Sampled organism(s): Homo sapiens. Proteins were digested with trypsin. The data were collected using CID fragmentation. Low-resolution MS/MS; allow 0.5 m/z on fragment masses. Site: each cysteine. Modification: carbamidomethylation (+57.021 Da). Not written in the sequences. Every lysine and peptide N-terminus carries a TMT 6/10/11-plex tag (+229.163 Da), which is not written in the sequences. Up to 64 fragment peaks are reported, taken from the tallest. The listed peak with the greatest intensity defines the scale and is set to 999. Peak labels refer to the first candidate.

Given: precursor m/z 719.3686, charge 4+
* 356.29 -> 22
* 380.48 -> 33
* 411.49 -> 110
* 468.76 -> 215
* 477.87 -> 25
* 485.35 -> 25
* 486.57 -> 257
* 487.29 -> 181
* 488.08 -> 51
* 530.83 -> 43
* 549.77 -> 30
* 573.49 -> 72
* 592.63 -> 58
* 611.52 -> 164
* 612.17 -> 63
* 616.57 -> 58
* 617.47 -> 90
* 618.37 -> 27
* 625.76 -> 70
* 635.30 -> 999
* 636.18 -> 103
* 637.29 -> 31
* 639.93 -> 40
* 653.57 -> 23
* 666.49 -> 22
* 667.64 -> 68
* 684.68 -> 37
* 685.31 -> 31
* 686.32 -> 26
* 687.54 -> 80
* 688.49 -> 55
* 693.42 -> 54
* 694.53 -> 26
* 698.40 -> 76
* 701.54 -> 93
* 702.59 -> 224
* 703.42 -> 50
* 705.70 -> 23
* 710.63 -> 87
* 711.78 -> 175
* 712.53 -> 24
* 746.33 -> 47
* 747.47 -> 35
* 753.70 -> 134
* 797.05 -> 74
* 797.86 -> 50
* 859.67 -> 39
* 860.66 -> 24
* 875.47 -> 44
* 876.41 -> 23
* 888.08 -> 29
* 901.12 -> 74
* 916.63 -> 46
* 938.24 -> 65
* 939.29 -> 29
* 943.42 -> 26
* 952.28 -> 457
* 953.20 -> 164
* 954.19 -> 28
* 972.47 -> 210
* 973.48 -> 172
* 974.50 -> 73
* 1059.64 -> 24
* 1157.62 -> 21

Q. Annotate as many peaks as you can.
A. y4 = 486.57 | y5 +M = 617.47 | y6 +E = 746.33 | y7 +E = 875.47 | y8 +P = 972.47 | y11 +GGA = 1157.62 | b7(2+) = 702.59 | b11(2+) = 859.67 | b12(2+) +G = 888.08 | b13(2+) +G = 916.63 | b13(3+) = 611.52 | b14(2+) +A = 952.28 | b14(3+) = 635.30 | b16(3+) +PE = 710.63 | b17(3+) +E = 753.70 | y5 M+1 = 618.37 | y7 M+1 = 876.41

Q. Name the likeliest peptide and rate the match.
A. GKDKDGDGEGAGGAPEEMPVDR (firm, 99%)

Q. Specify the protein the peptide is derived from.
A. Retinoic acid receptor RXR-beta (RXRB, P28702), residues 282 to 303.

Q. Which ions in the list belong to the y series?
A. y4, y5, y6, y7, y8 and y11.

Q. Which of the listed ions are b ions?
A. b7, b11, b12, b13, b14, b16 and b17.

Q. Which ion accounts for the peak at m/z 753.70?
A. What appears at m/z 753.70 is b17(3+), namely the first 17 residues (GKDKDGDGEGAGGAPEE), charge 3+.